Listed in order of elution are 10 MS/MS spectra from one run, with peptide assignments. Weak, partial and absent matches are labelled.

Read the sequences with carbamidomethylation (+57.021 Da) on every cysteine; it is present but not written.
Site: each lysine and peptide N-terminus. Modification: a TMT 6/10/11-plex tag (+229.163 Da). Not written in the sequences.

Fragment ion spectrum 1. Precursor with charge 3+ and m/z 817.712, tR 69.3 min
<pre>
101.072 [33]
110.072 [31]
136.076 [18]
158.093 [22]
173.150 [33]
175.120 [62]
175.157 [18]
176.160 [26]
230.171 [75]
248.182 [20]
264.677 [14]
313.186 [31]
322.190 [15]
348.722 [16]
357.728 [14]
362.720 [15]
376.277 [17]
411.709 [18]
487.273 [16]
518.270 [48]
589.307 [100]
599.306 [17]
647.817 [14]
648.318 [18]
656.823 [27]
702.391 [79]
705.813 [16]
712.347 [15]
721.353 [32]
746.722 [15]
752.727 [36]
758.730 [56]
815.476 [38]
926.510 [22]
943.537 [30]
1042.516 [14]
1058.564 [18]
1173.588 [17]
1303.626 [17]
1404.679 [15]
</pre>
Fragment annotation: y1 at 175.120 | y5 at 518.270 | y6 at 589.307 | y7 at 702.391 | y8 at 815.476 | y9 at 943.537 | y10 at 1058.564 | y11 at 1173.588 | y1-NH3 at 158.093 | y9-NH3 at 926.510 | b4-H3PO4++ at 322.190 | b5-H2O++ at 411.709 | b10-H3PO4++ at 705.813 | Imm-Q at 101.072 | cleaved tag at 230.171
Likeliest peptide: SRTS(ph)VQT(ph)EDDQLIAGQSAR (less likely, 25%); S(ph)RTSVQT(ph)EDDQLIAGQSAR (less likely, 20%); SRT(ph)S(ph)VQTEDDQLIAGQSAR (less likely, 15%); S(ph)RTS(ph)VQTEDDQLIAGQSAR (less likely, 15%)
The doubt is over which residue is modified.

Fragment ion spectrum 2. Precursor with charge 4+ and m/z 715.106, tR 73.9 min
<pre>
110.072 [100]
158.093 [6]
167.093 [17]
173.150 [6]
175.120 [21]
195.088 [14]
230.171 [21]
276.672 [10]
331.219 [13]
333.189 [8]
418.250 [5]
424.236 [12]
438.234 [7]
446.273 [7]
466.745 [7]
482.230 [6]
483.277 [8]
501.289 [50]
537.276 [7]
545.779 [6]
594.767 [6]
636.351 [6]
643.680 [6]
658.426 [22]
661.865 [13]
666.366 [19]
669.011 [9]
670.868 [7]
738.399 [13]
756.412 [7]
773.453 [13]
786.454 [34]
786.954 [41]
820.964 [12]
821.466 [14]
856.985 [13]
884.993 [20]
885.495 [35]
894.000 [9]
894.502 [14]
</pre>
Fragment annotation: y1 at 175.120 | y3 at 333.189 | y4 at 446.273 | y6 at 658.426 | y7 at 773.453 | y12++ at 786.454 | b1 at 331.219 | b2 at 418.250 | y1-NH3 at 158.093 | y13-H3PO4++ at 820.964 | y15-H3PO4++ at 884.993 | b3-H3PO4 at 501.289 | b6-H3PO4 at 756.412 | b10-H3PO4++ at 594.767 | internal GH-CO at 167.093 | internal GH at 195.088 | Imm-H at 110.072 | cleaved tag at 230.171 | y12++ isotope at 786.954 | y13-H3PO4++ isotope at 821.466 | y15-H3PO4++ isotope at 885.495
Likeliest peptide: TST(ph)PTGHGAS(ph)PTKQDDLVISAR (highly likely, 95%)

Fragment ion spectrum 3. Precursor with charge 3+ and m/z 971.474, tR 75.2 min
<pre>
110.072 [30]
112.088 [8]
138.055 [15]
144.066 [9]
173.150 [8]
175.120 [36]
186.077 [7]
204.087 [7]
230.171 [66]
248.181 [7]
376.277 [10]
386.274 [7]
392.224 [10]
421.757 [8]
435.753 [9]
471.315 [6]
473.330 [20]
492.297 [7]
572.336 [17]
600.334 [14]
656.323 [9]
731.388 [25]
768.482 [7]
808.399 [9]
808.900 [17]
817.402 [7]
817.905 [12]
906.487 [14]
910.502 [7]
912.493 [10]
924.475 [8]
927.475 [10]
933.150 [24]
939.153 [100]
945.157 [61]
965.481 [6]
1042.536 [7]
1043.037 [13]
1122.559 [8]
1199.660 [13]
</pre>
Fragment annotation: y1 at 175.120 | y6 at 731.388 | b1 at 386.274 | b3 at 572.336 | b6++ at 435.753 | b7++ at 492.297 | b9 at 1199.660 | b9++ at 600.334 | y15-H3PO4++ at 808.399 | b18-H3PO4++ at 1042.536 | p-H2O+++ at 965.481 | Imm-R-NH3 at 112.088 | cleaved tag at 230.171 | y15-H3PO4++ isotope at 808.900 | b18-H3PO4++ isotope at 1043.037
Likeliest peptide: RADANLLTDTGTESSPRS(ph)PVCSLR (about even, 55%); RADANLLTDTGTESS(ph)PRSPVCSLR (less likely, 20%); RADANLLTDTGTES(ph)SPRSPVCSLR (less likely, 5%)
The doubt is over which residue is modified.

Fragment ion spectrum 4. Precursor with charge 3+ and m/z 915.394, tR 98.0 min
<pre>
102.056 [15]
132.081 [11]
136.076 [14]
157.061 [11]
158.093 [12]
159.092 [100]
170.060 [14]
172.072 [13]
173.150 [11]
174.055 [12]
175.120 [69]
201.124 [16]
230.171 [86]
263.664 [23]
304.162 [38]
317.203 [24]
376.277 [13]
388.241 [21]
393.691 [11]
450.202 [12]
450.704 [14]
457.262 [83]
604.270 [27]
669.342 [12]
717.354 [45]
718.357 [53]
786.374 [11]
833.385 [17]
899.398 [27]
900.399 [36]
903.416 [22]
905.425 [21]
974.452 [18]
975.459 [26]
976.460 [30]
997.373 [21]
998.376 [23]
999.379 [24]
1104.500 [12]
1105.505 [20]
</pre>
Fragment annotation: y1 at 175.120 | y2 at 304.162 | y5 at 604.270 | y6 at 717.354 | y8 at 903.416 | y9 at 974.452 | b1 at 317.203 | b2 at 388.241 | b7 at 997.373 | y1-NH3 at 158.093 | b3-H3PO4 at 457.262 | b5-H3PO4 at 669.342 | b7-H3PO4 at 899.398 | internal GN at 172.072 | Imm-E at 102.056 | Imm-W at 159.092 | cleaved tag at 230.171 | b7 isotope at 998.376 | b7 2nd isotope at 999.379
Likeliest peptide: SAS(ph)PDDDLGSSNWEAADLGNEER (almost certain, 99%)

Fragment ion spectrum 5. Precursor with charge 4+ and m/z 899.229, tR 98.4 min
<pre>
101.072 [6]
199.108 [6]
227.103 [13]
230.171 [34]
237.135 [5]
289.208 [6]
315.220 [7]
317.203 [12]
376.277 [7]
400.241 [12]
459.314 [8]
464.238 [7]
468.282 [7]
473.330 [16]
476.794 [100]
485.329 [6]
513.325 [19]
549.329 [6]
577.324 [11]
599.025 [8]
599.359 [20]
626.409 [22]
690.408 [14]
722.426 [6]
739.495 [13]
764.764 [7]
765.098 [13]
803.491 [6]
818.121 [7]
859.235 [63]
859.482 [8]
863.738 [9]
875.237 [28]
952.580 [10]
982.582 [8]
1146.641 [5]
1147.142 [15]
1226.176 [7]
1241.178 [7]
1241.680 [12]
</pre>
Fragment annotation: y1 at 376.277 | y2 at 473.330 | y3++ at 315.220 | y6 at 952.580 | y6++ at 476.794 | b1 at 317.203 | b2 at 464.238 | b3 at 577.324 | b4 at 690.408 | b5 at 803.491 | y6-NH3++ at 468.282 | y20-H3PO4++ at 1146.641 | b2-CH4SO at 400.241 | b3-CH4SO at 513.325 | b4-CH4SO at 626.409 | b5-CH4SO at 739.495 | b7-CH4SO at 982.582 | a1 at 289.208 | a3 at 549.329 | Imm-Q at 101.072 | cleaved tag at 230.171
Likeliest peptide: SM(ox)IILQDSAPEVGDVPRPAPAAT(ph)PPERPK (more likely than not, 80%); SM(ox)IILQDS(ph)APEVGDVPRPAPAATPPERPK (less likely, 5%)
The doubt is over which residue is modified.

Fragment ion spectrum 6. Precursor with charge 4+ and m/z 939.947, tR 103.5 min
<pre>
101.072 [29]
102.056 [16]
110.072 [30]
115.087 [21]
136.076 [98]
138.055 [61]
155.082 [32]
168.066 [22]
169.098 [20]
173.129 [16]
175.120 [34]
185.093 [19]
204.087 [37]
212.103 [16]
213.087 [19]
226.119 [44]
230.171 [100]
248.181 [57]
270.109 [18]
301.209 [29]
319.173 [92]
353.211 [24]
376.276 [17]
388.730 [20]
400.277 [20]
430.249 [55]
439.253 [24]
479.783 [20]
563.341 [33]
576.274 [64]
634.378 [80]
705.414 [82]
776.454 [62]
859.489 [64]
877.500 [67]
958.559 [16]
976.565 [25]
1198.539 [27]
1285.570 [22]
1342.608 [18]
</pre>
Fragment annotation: y1 at 175.120 | y3 at 319.173 | y6 at 576.274 | b2 at 400.277 | b3 at 563.341 | b4 at 634.378 | b5 at 705.414 | b6 at 776.454 | b7 at 877.500 | b8 at 976.565 | y23-H2O++ at 1198.539 | y25-H3PO4++ at 1285.570 | b7-H2O at 859.489 | b8-H2O at 958.559 | internal PS at 185.093 | Imm-Q at 101.072 | Imm-E at 102.056 | Imm-H at 110.072 | Imm-Y at 136.076 | cleaved tag at 230.171
Likeliest peptide: GLYAAATVISS(ph)PSTEELSHDQGDRASLDAADSGR (less likely, 30%); GLYAAATVISSPS(ph)TEELSHDQGDRASLDAADSGR (less likely, 15%); GLYAAATVISSPSTEELS(ph)HDQGDRASLDAADSGR (less likely, 15%); GLYAAATVISSPST(ph)EELSHDQGDRASLDAADSGR (less likely, 10%)
The doubt is over which residue is modified.

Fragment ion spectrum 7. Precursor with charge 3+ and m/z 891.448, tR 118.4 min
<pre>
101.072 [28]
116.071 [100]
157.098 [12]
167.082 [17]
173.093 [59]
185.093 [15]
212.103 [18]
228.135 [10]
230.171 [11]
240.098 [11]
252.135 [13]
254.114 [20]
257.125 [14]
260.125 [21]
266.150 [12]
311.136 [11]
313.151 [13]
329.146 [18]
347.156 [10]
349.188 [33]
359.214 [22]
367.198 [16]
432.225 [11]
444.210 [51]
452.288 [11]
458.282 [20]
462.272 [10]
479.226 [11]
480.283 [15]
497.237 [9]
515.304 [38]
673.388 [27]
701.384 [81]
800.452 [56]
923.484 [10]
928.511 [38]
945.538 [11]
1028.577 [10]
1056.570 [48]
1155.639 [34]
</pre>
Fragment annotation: y1 at 116.071 | y2 at 173.093 | y3 at 260.125 | y4 at 347.156 | y5 at 444.210 | y10 at 923.484 | b1 at 359.214 | b2 at 458.282 | b3 at 515.304 | b4 at 701.384 | b5 at 800.452 | b6 at 928.511 | b7 at 1056.570 | b8 at 1155.639 | y4-H2O at 329.146 | a4 at 673.388 | a7 at 1028.577 | internal VG at 157.098 | internal PS-H2O at 167.082 | internal PS at 185.093 | internal PN at 212.103 | internal VQ at 228.135 | internal QQ at 257.125 | internal PPA at 266.150 | internal PNT at 313.151 | internal PPAT at 367.198 | internal PPATL at 480.283 | Imm-Q at 101.072 | cleaved tag at 230.171
Likeliest peptide: EVGWVQQVPNTTT(ph)PPATLPSSGP (more likely than not, 65%); EVGWVQQVPNT(ph)TTPPATLPSSGP (less likely, 15%); EVGWVQQVPNTT(ph)TPPATLPSSGP (less likely, 10%)
The doubt is over which residue is modified.

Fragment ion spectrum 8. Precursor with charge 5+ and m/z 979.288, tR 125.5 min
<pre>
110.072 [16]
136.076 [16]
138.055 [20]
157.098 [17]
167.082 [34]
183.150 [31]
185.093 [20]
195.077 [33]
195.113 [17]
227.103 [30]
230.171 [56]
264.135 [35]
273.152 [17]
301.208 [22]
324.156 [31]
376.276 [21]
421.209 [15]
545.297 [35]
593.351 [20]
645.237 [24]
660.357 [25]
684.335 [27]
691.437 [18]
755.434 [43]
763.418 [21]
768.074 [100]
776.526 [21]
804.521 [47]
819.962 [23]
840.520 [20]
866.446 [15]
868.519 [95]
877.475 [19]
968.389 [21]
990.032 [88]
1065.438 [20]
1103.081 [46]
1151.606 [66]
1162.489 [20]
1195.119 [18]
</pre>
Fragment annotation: y1 at 376.276 | y9++ at 763.418 | y10++ at 819.962 | y11++ at 877.475 | y13++ at 990.032 | y13+++ at 660.357 | y15++ at 1103.081 | y16++ at 1151.606 | y16+++ at 768.074 | y17++ at 1195.119 | b1 at 301.208 | b3 at 545.297 | b5 at 755.434 | b6 at 868.519 | b5-CH4SO at 691.437 | b6-CH4SO at 804.521 | a6 at 840.520 | internal SP-CO at 157.098 | internal SP-H2O at 167.082 | internal SP at 185.093 | internal PP at 195.113 | internal PE at 227.103 | internal PPE at 324.156 | internal PPPE at 421.209 | internal PESSED at 645.237 | cleaved tag at 230.171
Likeliest peptide: APM(ox)PLLPS(ph)PPPPEPESSEDPISPPEPQDLSSSICKEEK (more likely than not, 75%); APM(ox)PLLPSPPPPEPES(ph)SEDPISPPEPQDLSSSICKEEK (less likely, 5%); APM(ox)PLLPSPPPPEPESS(ph)EDPISPPEPQDLSSSICKEEK (less likely, 5%)
The doubt is over which residue is modified.

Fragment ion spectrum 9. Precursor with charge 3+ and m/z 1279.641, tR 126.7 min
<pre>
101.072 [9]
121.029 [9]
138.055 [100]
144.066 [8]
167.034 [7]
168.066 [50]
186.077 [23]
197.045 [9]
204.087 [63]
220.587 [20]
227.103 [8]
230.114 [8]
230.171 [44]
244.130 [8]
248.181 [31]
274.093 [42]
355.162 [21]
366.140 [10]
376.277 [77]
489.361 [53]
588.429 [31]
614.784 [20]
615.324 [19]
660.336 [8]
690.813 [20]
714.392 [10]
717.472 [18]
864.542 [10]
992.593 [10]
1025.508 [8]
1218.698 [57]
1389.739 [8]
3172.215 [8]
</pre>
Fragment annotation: y1 at 376.277 | y2 at 489.361 | y3 at 588.429 | y4 at 717.472 | y5 at 864.542 | y6 at 992.593 | y8 at 1218.698 | b8++ at 614.784 | b3-H3PO4 at 615.324 | b4-H3PO4 at 714.392 | b18-H3PO4++ at 1025.508 | internal PEQ at 355.162 | Imm-Q at 101.072 | cleaved tag at 230.171
Likeliest peptide: RCS(ph)VTSVESTVSSGTQTAIQDDPEQFEVIK (about even, 55%); RCSVTS(ph)VESTVSSGTQTAIQDDPEQFEVIK (less likely, 15%); RCSVT(ph)SVESTVSSGTQTAIQDDPEQFEVIK (less likely, 10%)
The doubt is over which residue is modified.

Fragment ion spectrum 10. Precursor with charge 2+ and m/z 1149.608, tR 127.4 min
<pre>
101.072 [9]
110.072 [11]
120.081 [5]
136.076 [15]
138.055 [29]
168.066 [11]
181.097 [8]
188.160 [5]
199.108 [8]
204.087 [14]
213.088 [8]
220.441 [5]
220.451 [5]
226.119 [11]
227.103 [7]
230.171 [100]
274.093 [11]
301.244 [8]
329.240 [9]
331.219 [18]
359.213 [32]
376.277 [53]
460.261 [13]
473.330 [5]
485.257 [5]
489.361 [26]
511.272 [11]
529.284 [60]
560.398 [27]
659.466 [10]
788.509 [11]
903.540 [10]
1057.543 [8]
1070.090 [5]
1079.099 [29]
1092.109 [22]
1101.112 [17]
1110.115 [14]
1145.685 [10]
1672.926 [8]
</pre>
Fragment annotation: y1 at 376.277 | y2 at 489.361 | y3 at 560.398 | y4 at 659.466 | y5 at 788.509 | y6 at 903.540 | b1 at 359.213 | b2 at 460.261 | b3-H3PO4 at 529.284 | a1 at 331.219 | Imm-Q at 101.072 | cleaved tag at 230.171
Likeliest peptide: ETS(ph)PETSLIQDEVALK (highly likely, 85%); ETSPET(ph)SLIQDEVALK (less likely, 10%); ETSPETS(ph)LIQDEVALK (less likely, 5%)
The doubt is over which residue is modified.

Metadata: Organism(s): Mus musculus. Digested with trypsin. MS/MS fragmentation: HCD.